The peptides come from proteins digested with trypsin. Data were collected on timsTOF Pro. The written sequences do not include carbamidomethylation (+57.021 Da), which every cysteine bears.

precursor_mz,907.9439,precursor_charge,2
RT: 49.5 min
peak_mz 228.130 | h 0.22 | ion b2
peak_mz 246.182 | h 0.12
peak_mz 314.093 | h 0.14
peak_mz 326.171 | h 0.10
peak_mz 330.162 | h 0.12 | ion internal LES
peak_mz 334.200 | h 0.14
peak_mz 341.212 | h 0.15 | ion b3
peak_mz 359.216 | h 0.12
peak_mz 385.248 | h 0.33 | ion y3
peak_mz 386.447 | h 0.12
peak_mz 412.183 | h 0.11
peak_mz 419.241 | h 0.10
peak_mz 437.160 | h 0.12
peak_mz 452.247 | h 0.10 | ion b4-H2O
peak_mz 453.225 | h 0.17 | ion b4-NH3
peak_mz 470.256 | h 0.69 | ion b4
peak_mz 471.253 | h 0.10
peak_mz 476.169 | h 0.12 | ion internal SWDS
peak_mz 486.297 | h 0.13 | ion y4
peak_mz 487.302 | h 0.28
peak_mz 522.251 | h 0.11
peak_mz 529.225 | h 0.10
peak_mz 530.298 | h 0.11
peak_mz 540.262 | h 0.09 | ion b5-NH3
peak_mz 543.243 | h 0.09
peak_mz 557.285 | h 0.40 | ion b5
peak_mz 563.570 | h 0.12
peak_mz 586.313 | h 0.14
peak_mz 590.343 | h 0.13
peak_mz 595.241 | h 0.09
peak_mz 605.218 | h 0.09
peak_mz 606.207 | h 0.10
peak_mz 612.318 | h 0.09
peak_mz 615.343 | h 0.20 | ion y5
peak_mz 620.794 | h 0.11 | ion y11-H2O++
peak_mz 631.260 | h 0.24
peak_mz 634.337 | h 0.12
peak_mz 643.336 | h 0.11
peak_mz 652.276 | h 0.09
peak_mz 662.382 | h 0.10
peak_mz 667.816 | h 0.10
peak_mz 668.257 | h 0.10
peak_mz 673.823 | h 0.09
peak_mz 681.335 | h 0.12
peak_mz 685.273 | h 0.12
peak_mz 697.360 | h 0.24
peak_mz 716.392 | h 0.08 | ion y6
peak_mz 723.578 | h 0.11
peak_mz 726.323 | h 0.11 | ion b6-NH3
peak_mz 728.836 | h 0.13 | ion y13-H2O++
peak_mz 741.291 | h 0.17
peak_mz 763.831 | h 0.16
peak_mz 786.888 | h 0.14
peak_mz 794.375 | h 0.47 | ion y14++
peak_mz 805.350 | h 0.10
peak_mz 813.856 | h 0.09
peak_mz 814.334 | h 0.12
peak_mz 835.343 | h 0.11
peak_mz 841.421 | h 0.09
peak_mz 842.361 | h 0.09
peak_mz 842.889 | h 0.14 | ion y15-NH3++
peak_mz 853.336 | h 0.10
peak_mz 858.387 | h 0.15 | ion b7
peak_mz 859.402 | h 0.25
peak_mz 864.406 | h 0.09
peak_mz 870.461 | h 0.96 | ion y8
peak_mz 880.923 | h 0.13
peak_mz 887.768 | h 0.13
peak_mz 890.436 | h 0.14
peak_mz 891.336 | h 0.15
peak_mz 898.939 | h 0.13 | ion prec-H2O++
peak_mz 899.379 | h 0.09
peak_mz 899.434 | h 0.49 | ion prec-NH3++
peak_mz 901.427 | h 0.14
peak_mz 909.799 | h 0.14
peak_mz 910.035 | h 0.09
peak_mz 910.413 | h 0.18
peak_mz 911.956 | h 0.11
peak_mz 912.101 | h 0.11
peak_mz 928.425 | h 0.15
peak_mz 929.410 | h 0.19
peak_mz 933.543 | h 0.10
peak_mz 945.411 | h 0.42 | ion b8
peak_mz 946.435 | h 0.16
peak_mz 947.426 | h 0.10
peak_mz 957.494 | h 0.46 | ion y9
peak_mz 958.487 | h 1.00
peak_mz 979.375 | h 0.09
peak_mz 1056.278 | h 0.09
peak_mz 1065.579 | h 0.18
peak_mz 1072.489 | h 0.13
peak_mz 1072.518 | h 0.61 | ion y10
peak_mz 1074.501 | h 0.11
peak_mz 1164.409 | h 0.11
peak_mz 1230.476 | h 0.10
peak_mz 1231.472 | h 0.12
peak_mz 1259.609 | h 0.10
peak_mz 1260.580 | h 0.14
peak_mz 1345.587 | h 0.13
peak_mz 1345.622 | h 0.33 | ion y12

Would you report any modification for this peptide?
None.

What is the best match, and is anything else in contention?
LNLESWDSPGTETPIR
Confidence in the match: 99%

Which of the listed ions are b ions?
b2, b3, b4, b5, b7 and b8.